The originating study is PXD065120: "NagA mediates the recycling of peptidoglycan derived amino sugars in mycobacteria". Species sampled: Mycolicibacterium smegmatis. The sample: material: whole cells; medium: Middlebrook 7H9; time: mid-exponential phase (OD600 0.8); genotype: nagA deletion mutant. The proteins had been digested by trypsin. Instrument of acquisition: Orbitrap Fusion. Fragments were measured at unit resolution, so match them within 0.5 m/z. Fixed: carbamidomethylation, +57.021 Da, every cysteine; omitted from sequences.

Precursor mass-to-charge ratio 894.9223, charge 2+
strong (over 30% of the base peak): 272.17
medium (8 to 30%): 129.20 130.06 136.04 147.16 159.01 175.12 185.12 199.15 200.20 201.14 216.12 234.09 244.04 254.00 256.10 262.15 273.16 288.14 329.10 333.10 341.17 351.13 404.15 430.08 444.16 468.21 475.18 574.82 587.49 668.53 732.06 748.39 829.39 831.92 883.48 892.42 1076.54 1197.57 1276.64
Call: NFAAGMSGGIAYVYDPR [very likely, 90%]
Mods: none
Theoretical neutral mass: 1787.8301 Da
Error: -0.0 ppm
Explained intensity: 43%
Neutral mass: 1787.830 Da
Stretches of unproven order: N1-F2, G5-M6, S7-I10, A11-D15
Assignments: immonium Y (136.04) | y1 (175.12) | a2 (234.09) | b2-H2O (244.04) | b2 (262.15) | y2 (272.17) | b3 (333.10) | b4 (404.15) | b5-NH3 (444.16) | y7 (883.48) | y11 (1197.57)